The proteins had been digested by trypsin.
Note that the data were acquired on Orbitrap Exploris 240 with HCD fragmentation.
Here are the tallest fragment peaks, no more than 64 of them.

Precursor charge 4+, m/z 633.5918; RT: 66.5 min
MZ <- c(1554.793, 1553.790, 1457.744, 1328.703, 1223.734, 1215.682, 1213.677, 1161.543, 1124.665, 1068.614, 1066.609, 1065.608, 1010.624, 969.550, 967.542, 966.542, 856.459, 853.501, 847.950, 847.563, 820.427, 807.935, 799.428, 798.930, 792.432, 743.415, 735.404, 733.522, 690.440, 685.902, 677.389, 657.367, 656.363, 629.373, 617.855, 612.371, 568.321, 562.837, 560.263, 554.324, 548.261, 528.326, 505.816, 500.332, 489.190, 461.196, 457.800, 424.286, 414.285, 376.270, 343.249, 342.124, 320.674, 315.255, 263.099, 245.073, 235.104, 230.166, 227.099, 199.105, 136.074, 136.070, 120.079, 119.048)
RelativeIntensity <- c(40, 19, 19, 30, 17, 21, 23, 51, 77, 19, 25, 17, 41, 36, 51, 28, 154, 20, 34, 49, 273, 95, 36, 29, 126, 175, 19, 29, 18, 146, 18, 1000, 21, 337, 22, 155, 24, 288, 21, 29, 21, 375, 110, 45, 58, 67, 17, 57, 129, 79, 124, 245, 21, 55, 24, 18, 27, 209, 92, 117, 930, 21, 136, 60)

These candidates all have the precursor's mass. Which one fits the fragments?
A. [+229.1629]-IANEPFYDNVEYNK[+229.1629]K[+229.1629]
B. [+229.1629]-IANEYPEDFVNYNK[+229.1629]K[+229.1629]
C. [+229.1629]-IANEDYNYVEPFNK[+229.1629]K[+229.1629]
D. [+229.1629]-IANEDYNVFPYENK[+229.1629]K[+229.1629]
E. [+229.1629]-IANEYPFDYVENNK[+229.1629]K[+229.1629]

B; [+229.1629]-IANEYPEDFVNYNK[+229.1629]K[+229.1629].

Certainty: confident, 99%
What each peak is: b4 657.37, imm Y 136.07, b3 528.33, a4 629.37, y5(2+) 562.84, b5 820.43, int PED 342.12, cleaved tag 230.17, y8(2+) 743.42, y6(2+) 612.37, y10(2+) 856.46, y7(2+) 685.90, imm F 120.08, b2 414.29, a5 792.43, b1 343.25, int PE-28 199.11, y4(2+) 505.82, y9(2+) 807.94, int PE 227.10, y1 376.27, y5 1124.67, int PEDF 489.19, y3(2+) 424.29, a1 315.26, b8 1161.54, y3 847.56, a3 500.33, y4 1010.62, y9-17(2+) 799.43, y10-17(2+) 847.95, y2 733.52, y5-17(2+) 554.32, y9-18(2+) 798.93, int DF-28 235.10, int DF 263.10, int ED 245.07, y7-17(2+) 677.39, y6 1223.73